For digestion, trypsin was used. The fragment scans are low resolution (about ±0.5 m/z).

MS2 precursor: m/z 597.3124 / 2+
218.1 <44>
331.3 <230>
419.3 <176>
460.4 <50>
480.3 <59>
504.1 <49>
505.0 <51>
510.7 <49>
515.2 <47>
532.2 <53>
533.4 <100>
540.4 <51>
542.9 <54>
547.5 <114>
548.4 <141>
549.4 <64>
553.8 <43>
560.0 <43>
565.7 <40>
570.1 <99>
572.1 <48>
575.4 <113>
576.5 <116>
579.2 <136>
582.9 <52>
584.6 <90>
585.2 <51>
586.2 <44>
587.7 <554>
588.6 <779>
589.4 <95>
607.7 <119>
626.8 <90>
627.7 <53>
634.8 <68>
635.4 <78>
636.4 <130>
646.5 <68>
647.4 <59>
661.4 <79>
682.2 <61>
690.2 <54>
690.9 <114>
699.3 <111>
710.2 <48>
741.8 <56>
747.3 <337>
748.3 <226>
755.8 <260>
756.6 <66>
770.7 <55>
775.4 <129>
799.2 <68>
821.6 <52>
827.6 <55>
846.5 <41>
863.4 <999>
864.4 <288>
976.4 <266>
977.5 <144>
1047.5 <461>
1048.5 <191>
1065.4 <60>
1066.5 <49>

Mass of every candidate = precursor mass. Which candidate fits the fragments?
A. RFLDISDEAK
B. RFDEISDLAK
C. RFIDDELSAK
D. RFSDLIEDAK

B, RFDEISDLAK. b and y ion matches: 6 for A, 12 for B, 7 for C and 4 for D.

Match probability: 0.99
Matched peaks:
b7 863.4
prec-H2O^2+ 588.6
b9 1047.5
b7 isotope 864.4
b8 976.4
y3 331.3
b9 isotope 1048.5
b3 419.3
b8 isotope 977.5
b4 548.4
y7 775.4
y5 533.4
b5 661.4
y6 646.5
b4 isotope 549.4
y5-H2O 515.2
y2 218.1